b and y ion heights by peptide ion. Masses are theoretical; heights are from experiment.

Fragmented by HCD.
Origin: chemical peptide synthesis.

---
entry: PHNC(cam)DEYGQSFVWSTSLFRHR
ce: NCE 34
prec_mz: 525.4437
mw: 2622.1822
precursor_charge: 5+
masses: [175.1190, 235.1190, 312.1779, 312.6134, 349.1619, 377.1347, 397.2123, 408.2354, 458.6663, 458.7592, 487.1771, 502.2752, 508.2686, 509.1925, 551.2064, 594.7224, 595.3149, 615.3474, 624.2195, 644.8491, 718.3833, 753.2621, 761.8993, 916.3254, 973.3469, 1003.5432, 1101.4054, 1188.4375]
heights: [22, 8, 5, 5, 6, 7, 2, 3, 4, 9, 6, 50, 3, 2, 7, 8, 100, 2, 8, 33, 6, 19, 7, 10, 6, 2, 2, 2]
annotation: ["y1", "b2", "y2", "b5^2", "b3", "b6^2", "y9^3", "y6^2", "b7^2", "y7^2", "b8^2", "y8^2", "y12^3", "b4", "b9^2", "b10^2", "y9^2", "y4", "b5", "y10^2", "y11^2", "b6", "y12^2", "b7", "b8", "y8", "b9", "b10"]

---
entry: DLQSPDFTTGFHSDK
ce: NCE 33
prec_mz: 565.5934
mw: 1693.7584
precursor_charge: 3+
masses: [147.1128, 229.1183, 243.6190, 262.1397, 317.1532, 345.6639, 349.1718, 357.1768, 396.1878, 444.2089, 446.7116, 486.2307, 520.2458, 577.7593, 626.2856, 633.2991, 656.2886, 669.8017, 690.3206, 717.3203, 733.8309, 791.3682, 892.4159, 904.4047, 1039.4844, 1154.5112, 1251.5641, 1338.5961]
heights: [21, 73, 3, 14, 2, 5, 42, 30, 11, 15, 10, 43, 16, 15, 100, 14, 2, 56, 63, 6, 2, 83, 84, 4, 47, 35, 28, 2]
annotation: ["y1", "b2", "y4^2", "y2", "y5^2", "y6^2", "y3", "b3", "y7^2", "b4", "y8^2", "y4", "y9^2", "y10^2", "y11^2", "y5", "b6", "y12^2", "y6", "b13^2", "y13^2", "y7", "y8", "b8", "y9", "y10", "y11", "y12"]

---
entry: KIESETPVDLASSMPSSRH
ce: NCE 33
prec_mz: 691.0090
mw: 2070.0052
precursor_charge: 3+
masses: [156.0768, 242.1863, 292.1510, 357.6712, 371.2289, 393.2056, 399.2099, 442.7398, 444.7032, 458.2609, 480.2218, 486.2419, 500.2533, 556.7953, 583.2947, 587.3035, 592.3139, 688.3512, 692.3379, 714.3351, 785.4039, 801.3672, 884.4724, 888.3992, 959.4363, 999.4993, 1072.5204, 1112.5834, 1183.6205, 1187.5474]
heights: [15, 3, 25, 3, 6, 5, 3, 3, 3, 1, 2, 10, 14, 6, 100, 8, 3, 34, 2, 14, 1, 20, 7, 34, 16, 40, 3, 5, 2, 4]
annotation: ["y1", "b2", "y5^2", "y6^2", "b3", "b7^2", "y3", "b8^2", "y8^2", "b4", "y9^2", "y4", "b9^2", "b10^2", "y5", "b5", "b11^2", "b6", "y13^2", "y6", "b7", "y7", "b8", "y8", "y9", "b9", "y10", "b10", "b11", "y11"]

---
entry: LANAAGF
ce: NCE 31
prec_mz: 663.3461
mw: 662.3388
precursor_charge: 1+
masses: [166.0863, 185.1284, 223.1077, 294.1448, 299.1714, 365.1819, 370.2085, 441.2456, 498.2671]
heights: [8, 21, 17, 7, 100, 6, 71, 21, 9]
annotation: ["y1", "b2", "y2", "y3", "b3", "y4", "b4", "b5", "b6"]

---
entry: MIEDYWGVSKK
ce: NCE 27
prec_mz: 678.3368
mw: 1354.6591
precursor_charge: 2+
masses: [147.1128, 245.1318, 275.2078, 362.2398, 374.1744, 461.3082, 489.2014, 518.3297, 556.2745, 612.8166, 652.2647, 704.4090, 867.4723, 895.3655, 982.4993, 994.4339, 1111.5419, 1224.6259]
heights: [16, 50, 2, 16, 8, 2, 15, 19, 27, 27, 3, 23, 22, 2, 39, 2, 100, 10]
annotation: ["y1", "b2", "y2", "y3", "b3", "y4", "b4", "y5", "y9^2", "y10^2", "b5", "y6", "y7", "b7", "y8", "b8", "y9", "y10"]